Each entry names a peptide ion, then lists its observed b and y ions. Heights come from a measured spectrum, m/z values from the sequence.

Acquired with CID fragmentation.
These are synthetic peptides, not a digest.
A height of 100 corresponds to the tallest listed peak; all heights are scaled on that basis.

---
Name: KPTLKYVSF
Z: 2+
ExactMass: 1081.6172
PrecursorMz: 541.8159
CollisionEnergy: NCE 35
x: [954.529,917.545,857.477,830.513,756.429,731.445,643.345,568.382,515.250,477.768,459.276,440.287,429.242,415.760,366.226,352.187,327.203,322.176,253.118,226.155,166.086]
RelativeIntensity: [100,10,33,67,15,11,16,17,13,100,77,19,3,20,2,4,3,1,66,38,17]
label: ["y8","b8","y7","b7","y6","b6","y5","b5","y4","y8++","b8++","b4","y7++","b7++","b6++","y3","b3","y5++","y2","b2","y1"]

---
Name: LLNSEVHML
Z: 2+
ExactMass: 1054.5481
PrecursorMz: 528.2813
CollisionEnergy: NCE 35
x: [942.471,924.461,829.387,793.420,715.344,656.361,628.312,557.293,499.270,462.734,428.250,415.197,400.201,397.214,358.176,341.218,263.142,250.138,227.175]
RelativeIntensity: [5,9,100,7,21,6,9,11,34,44,8,21,16,45,3,11,2,1,26]
label: ["y8","b8","y7","b7","y6","b6","y5","b5","y4","b8++","b4","y7++","y3","b7++","y6++","b3","y2","y4++","b2"]

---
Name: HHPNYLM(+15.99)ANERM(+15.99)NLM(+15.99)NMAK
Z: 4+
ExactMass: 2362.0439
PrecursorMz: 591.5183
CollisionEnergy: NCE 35
x: [1094.484,1073.458,1007.938,996.444,984.431,980.441,950.916,939.422,909.404,877.398,857.891,837.396,820.856,801.349,763.835,762.368,742.669,739.653,727.831,723.353,696.983,692.312,690.317,672.294,664.632,649.284,635.291,634.280,626.617,612.267,610.269,585.268,572.263,570.770,547.745,534.568,509.559,492.719,490.724,486.221,485.556,463.233,460.547,455.205,419.202,408.514,381.688,380.849,372.178,365.499,362.180,349.190,327.485,325.146,305.638,303.806,275.125,243.614,232.120,218.150,217.100,175.099]
RelativeIntensity: [1,1,1,1,1,1,1,2,2,1,9,2,3,100,6,11,1,2,55,1,17,23,2,1,1,29,7,1,8,3,2,13,18,13,8,12,2,1,14,10,3,1,2,43,1,1,19,1,1,1,1,1,1,17,1,1,8,4,1,1,2,1]
label: ["b9","b17++","b16++","y16++","y8","b8","b15++","y15++","b7","b14++","y14++","y7","b13++","y13++","b12++","b6","y18+++","b18+++","y12++","y6","y17+++","y11++","b11++","b16+++","y16+++","b5","y10++","b15+++","y15+++","b10++","y5","b14+++","y14+++","y9++","b9++","y13+++","b12+++","y8++","b8++","b4","y12+++","y4","b11+++","b7++","y7++","b10+++","b6++","y9+++","b3","b9+++","y6++","y3","b8+++","b5++","y5++","b7+++","b2","b4++","y4++","y2","b5+++","y3++"]

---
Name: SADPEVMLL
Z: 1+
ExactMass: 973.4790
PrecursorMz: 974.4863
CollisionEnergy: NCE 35
x: [887.454,843.392,816.417,730.308,701.390,599.267,500.199,475.295,376.226,371.156,274.103]
RelativeIntensity: [1,100,3,41,14,18,2,1,1,1,1]
label: ["y8","b8","y7","b7","y6","b6","b5","y4","y3","b4","b3"]

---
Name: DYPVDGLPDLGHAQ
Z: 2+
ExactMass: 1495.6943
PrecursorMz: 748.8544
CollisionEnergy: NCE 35
x: [1350.632,1279.595,1218.611,1142.536,1121.559,1085.515,1022.490,972.431,907.463,857.404,850.442,760.351,737.358,691.341,675.820,647.267,640.305,640.301,609.809,590.246,561.283,525.278,511.749,475.219,454.235,412.194,376.150,369.182,355.172,279.098,218.114]
RelativeIntensity: [1,1,3,1,1,2,10,1,11,1,3,11,40,2,1,2,1,1,100,2,1,2,1,2,1,3,1,1,1,1,1]
label: ["b13","b12","y12","b11","y11","b10","y10","b9","y9","b8","y8","b7","y7","y13++","b13++","b6","y6","b12++","y12++","b5","y11++","y5","y10++","b4","y9++","y4","b3","y7++","y3","b2","y2"]

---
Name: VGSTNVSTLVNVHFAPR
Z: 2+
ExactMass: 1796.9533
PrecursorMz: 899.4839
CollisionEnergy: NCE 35
x: [1698.892,1641.871,1623.849,1526.796,1455.759,1453.791,1339.748,1308.691,1240.680,1171.632,1153.648,1072.563,1052.600,958.520,939.516,859.452,849.950,840.448,821.439,812.428,777.923,746.368,728.383,727.399,726.405,670.378,645.320,627.336,577.327,558.288,490.277,470.262,459.220,345.177,343.209,272.172]
RelativeIntensity: [1,1,1,17,26,3,13,27,100,19,38,7,30,11,60,22,10,79,13,3,7,4,7,20,21,3,4,92,1,12,33,1,7,1,20,9]
label: ["y16","y15","b16","b15","b14","y13","y12","b13","y11","b12","y10","b11","y9","b10","y8","b9","y16++","y7","y15++","b16++","y14++","b8","b14++","y13++","y6","y12++","b7","y5","y10++","b6","y4","y8++","b5","b4","y3","y2"]

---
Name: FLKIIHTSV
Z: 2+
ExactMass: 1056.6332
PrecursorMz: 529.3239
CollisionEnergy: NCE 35
x: [940.561,910.572,853.529,797.488,752.482,669.393,615.423,556.309,502.339,470.784,455.790,443.225,427.268,399.248,389.255,376.745,335.200,308.215,306.166,278.658,261.160,222.116,205.118]
RelativeIntensity: [2,3,19,100,71,46,56,23,45,85,20,65,78,58,13,20,1,1,17,1,34,1,13]
label: ["b8","y8","b7","y7","b6","y6","b5","y5","b4","b8++","y8++","y4","b7++","y7++","b3","b6++","y6++","b5++","y3","y5++","b2","y4++","y2"]

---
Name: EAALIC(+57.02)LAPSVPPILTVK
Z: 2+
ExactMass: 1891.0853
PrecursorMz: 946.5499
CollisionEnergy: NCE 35
x: [1763.050,1745.987,1692.013,1646.919,1620.976,1545.871,1507.892,1432.787,1394.808,1319.703,1234.777,1222.650,1125.597,1121.693,1050.656,1026.529,953.603,939.497,866.571,846.510,842.444,810.992,771.407,767.503,754.449,670.450,658.323,573.397,561.350,498.292,477.305,460.313,385.208,347.229,272.124]
RelativeIntensity: [1,1,1,1,1,2,2,2,14,1,6,1,13,26,100,3,1,1,7,5,48,3,11,36,5,2,7,2,1,3,1,3,2,2,1]
label: ["y17","b17","y16","b16","y15","b15","y14","b14","y13","b13","y12","b12","b11","y11","y10","b10","y9","b9","y8","y16++","b8","y15++","b7","y7","y14++","y6","b6","y5","y11++","b5","y9++","y4","b4","y3","b3"]

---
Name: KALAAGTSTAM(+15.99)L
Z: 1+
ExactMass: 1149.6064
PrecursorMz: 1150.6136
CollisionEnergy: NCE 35
x: [1022.519,1019.519,951.482,872.484,838.398,801.446,767.360,700.399,696.323,639.302,613.367,538.254,512.319,455.298,451.222,384.261,350.174]
RelativeIntensity: [9,51,11,100,12,28,15,15,7,2,16,3,5,8,2,2,1]
label: ["y11","b11","y10","b10","y9","b9","y8","b8","y7","y6","b7","y5","b6","b5","y4","b4","y3"]

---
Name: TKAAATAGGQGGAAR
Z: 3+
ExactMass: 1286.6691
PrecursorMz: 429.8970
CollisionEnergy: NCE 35
x: [914.469,744.375,729.389,673.338,672.367,616.316,615.346,593.818,559.295,544.309,529.771,521.767,486.249,458.733,457.738,443.261,431.236,374.215,372.691,365.198,337.172,308.662,308.177,301.187,280.151,272.658,246.156,230.150,187.611,175.119]
RelativeIntensity: [2,4,16,38,17,32,27,7,45,1,70,4,26,17,38,22,1,100,76,22,51,14,34,4,24,7,12,16,2,21]
label: ["b11","y9","b9","y8","b8","y7","b7","y14++","y6","b6","y13++","b13++","b12++","y11++","b11++","b5","y5","y4","y9++","b9++","y8++","y7++","b7++","b3","y6++","b6++","y2","b2","y4++","y1"]

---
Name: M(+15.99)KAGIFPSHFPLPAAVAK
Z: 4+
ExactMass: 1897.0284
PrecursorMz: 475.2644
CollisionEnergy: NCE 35
x: [1229.614,1132.561,1050.609,985.492,913.551,876.469,848.433,791.416,776.438,766.482,761.401,755.897,720.379,691.385,671.852,669.429,664.349,617.851,615.310,584.648,584.338,569.324,566.784,556.345,527.946,525.808,517.961,517.280,504.267,498.954,493.250,480.588,461.259,459.293,457.279,448.237,412.236,410.543,404.196,388.255,383.745,381.204,378.192,350.875,347.175,335.218,332.678,329.169,317.218,278.676,276.138,259.144,230.150,218.150,194.631,174.091,159.113,147.113]
RelativeIntensity: [1,1,1,1,1,1,1,1,1,6,1,6,1,13,49,2,21,100,37,7,7,8,43,71,5,4,9,21,5,2,5,1,47,32,33,40,39,36,3,12,5,3,11,1,4,2,61,3,3,60,3,4,1,1,1,1,1,2]
label: ["b11","b10","y10","b9","y9","b17++","b8","b15++","y15++","y8","b7","b14++","b13++","y13++","b12++","y7","b6","y12++","b11++","b17+++","y17+++","y11++","b10++","y6","b15+++","y10++","y15+++","b5","b14+++","y14+++","b9++","b13+++","y13+++","y5","y9++","b12+++","y12+++","b11+++","b4","y4","y8++","b7++","b10+++","y10+++","b3","y7++","b6++","b9+++","y3","y6++","b2","b5++","y5++","y2","y4++","b3++","y3++","y1"]